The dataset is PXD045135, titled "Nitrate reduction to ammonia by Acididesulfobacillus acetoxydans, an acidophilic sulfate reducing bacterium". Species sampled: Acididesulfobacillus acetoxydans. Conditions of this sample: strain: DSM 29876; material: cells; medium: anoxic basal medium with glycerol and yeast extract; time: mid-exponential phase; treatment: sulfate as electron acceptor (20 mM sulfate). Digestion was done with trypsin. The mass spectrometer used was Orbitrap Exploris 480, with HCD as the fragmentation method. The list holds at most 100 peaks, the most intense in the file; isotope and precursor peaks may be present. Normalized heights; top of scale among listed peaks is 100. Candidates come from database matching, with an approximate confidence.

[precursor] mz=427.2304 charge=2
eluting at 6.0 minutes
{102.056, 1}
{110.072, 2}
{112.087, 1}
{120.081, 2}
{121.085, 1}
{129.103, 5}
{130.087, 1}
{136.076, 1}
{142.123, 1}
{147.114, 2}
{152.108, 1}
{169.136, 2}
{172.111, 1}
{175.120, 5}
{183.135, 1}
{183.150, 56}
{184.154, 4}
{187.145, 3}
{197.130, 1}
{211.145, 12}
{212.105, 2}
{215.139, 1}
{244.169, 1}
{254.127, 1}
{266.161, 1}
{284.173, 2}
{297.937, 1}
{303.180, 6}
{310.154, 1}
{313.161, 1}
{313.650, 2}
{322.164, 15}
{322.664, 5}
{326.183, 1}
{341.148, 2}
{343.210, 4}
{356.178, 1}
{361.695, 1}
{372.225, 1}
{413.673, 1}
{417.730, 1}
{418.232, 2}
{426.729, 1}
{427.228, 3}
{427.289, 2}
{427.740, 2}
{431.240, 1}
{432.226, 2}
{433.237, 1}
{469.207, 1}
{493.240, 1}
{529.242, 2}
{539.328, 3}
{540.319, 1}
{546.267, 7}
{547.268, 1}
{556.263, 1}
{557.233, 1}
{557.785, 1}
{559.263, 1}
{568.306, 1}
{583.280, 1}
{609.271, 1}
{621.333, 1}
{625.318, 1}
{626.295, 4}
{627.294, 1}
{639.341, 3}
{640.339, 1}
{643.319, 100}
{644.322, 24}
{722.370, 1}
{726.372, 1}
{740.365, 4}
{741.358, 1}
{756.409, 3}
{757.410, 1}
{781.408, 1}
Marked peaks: 643.319 [y5], 183.150 [a2], 644.322 [y5 isotope], 322.164 [y5^2], 211.145 [b2], 546.267 [y4], 303.180 [y2], 175.120 [y1], 322.664 [y5^2 isotope], 626.295 [y5-NH3], 184.154 [a2 isotope], 756.409 [y6], 313.650 [y5-NH3^2], 418.232 [prec-H2O^2], 529.242 [y4-NH3], 341.148 [internal PNE], 432.226 [y3], 212.105 [internal PN], 547.268 [y4 isotope], 757.410 [y6 isotope], 469.207 [internal PNEQ], 627.294 [y5-NH3 isotope], 102.056 [imm. E], 313.161 [y5-H2O^2], 112.087 [imm. R-NH3]
Peptide: PIPNEQR
Probability correct: 0.99
Modifications: none
Precursor error: +1.0 ppm
Explained intensity: 78%
Protein match: Endonuclease, Uma2 (Restriction endonuclease fold) (DEACI_0237, A0A8S0WVI2)
Residues: 2-8
Precursor neutral mass: 852.446 Da
Order not shown by the fragments: none